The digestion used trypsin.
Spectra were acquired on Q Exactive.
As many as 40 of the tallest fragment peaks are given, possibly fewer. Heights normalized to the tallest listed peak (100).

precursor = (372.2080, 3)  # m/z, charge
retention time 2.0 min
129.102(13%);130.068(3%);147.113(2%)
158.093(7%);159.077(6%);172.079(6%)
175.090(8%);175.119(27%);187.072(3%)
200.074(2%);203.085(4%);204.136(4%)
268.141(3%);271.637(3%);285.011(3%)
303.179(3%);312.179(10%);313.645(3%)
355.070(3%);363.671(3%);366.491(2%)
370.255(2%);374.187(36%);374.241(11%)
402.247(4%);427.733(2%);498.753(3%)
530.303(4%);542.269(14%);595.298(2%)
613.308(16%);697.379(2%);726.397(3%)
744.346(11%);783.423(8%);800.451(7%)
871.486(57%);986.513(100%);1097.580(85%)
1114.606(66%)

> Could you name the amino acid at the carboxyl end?
Residue: arginine (R).

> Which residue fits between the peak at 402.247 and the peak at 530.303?
Here the gap is 128.056, a match for glutamine (Q) with its residue mass of 128.059.

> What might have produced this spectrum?
KDAGGRQVQR
Estimated confidence: secure
Runners-up: n/a

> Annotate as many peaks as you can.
{"158.093": "y1-NH3", "159.077": "DA-CO internal", "175.119": "y1", "187.072": "DA internal", "303.179": "y2", "402.247": "y3", "427.733": "y8-NH3++", "530.303": "y4", "726.397": "y6-NH3", "783.423": "y7-NH3", "800.451": "y7", "871.486": "y8", "986.513": "y9", "1114.606": "precursor"}

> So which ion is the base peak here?
The ion at m/z 986.513 is y9, corresponding to the last 9 residues (DAGGRQVQR), charge 1+.

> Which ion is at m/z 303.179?
That peak, m/z 303.179, is y2: the last 2 residues (QR), charge 1+.